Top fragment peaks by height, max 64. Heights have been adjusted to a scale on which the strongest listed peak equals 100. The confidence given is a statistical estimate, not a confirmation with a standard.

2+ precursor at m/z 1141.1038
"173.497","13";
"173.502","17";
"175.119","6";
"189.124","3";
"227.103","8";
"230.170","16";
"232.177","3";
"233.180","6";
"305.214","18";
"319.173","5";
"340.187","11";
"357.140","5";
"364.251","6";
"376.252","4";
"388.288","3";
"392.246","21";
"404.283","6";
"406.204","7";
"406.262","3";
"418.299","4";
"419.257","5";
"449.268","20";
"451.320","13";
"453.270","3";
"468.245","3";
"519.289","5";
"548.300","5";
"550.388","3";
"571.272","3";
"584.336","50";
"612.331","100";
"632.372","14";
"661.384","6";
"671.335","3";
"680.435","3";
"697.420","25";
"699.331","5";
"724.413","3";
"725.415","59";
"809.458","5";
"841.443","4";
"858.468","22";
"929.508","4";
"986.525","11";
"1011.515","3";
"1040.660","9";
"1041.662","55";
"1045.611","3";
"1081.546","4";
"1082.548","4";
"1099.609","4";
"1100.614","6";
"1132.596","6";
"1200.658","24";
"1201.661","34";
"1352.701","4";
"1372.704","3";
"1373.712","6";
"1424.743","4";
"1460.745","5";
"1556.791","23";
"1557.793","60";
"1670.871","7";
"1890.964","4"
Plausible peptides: {"[+304.2071]-SGYIPSGDTLGAPELLSSGR": 0.99}
Modified residues: a TMTpro tag on the N-terminus
Backbone bonds with an ion: 15 of 19
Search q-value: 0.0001
Peaks accounted for:
175.119  y1
227.103  int. PE
305.214  whole tag
319.173  y3
340.187  int. PEL
357.140  int. PSGD
364.251  a1
392.246  b1
406.204  y4
449.268  b2
453.270  int. PELL
519.289  y5
571.272  int. PSGDTL
584.336  a3
612.331  b3
632.372  y6
697.420  a4
725.415  b4
841.443  y8-NH3
858.468  y8
929.508  y9
986.525  y10
1081.546  b8
1082.548  b8 M+1
1099.609  y11
1132.596  precursor-NH3 2+
1200.658  y12
1201.661  y12 M+1
1352.701  b11
1372.704  y14
1556.791  y16

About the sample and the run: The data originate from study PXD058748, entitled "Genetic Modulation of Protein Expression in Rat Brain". Species sampled: Rattus norvegicus. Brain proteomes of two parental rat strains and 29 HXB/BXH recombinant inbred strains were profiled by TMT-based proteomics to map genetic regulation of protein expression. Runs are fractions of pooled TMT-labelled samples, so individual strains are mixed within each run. Recorded for this sample: material: whole brain. Cleaved with trypsin. Run on Orbitrap Fusion, fragmented with HCD.